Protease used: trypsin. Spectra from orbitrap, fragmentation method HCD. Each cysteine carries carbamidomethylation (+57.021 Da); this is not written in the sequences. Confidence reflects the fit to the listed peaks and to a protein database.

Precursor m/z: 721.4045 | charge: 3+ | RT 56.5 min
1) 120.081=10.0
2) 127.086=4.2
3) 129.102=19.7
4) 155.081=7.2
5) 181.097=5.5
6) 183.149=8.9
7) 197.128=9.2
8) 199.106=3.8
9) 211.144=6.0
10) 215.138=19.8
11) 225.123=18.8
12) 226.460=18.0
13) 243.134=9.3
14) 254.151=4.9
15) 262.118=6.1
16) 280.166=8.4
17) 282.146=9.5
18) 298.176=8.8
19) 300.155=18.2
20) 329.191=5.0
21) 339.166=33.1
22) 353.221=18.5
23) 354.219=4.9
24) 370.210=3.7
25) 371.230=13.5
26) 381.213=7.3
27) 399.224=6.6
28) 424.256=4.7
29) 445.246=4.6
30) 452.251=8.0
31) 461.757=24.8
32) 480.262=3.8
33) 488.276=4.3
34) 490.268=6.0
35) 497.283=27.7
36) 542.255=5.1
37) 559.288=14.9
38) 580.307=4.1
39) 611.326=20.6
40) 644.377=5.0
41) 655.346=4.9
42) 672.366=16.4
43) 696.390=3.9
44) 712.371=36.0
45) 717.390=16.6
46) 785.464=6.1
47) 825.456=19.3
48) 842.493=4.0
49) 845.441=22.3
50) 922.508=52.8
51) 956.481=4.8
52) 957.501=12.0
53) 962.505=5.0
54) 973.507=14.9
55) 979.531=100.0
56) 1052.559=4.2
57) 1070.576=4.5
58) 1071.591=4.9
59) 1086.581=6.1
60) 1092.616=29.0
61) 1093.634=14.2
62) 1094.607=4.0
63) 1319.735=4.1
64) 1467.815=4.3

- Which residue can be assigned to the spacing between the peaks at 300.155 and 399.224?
  Peak-to-peak difference 99.069; matches valine (V), residue mass 99.068.

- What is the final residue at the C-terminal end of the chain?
  Residue: arginine (R).

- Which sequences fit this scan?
  EIGVPTVFNLLGPLTNPAGPR (confident, 99%)

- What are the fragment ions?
  - imm. F, 120.081
- internal-GP-CO, 127.086
- internal-GP, 155.081
- internal-PT-H2O, 181.097
- internal-PL-CO, 183.149
- internal-VP, 197.128
- internal-PT, 199.106
- internal-PL, 211.144
- a(2), 215.138
- b(2)-H2O, 225.123
- b(2), 243.134
- internal-GVP, 254.151
- internal-FN, 262.118
- internal-VPT-H2O, 280.166
- b(3)-H2O, 282.146
- internal-VPT, 298.176
- b(3), 300.155
- y(3), 329.191
- a(4), 371.230
- b(4)-H2O, 381.213
- b(4), 399.224
- internal-PTVF, 445.246
- y(9)^2+, 461.757
- y(10)^2+, 490.268
- y(5), 497.283
- internal-PTVFN, 559.288
- y(6), 611.326
- internal-PTVFNL, 672.366
- b(7), 696.390
- y(7), 712.371
- y(8), 825.456
- y(9), 922.508
- b(9), 957.501
- y(10)-NH3, 962.505
- y(10), 979.531
- b(10), 1070.576
- y(11), 1092.616
- y(13), 1319.735

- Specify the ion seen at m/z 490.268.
  Identity of m/z 490.268: y(10)^2+ - the last 10 residues (GPLTNPAGPR), charge 2+.

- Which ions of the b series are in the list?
  b2, b3, b4, b7, b9 and b10.

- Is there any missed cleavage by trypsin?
  Missed cleavages: none.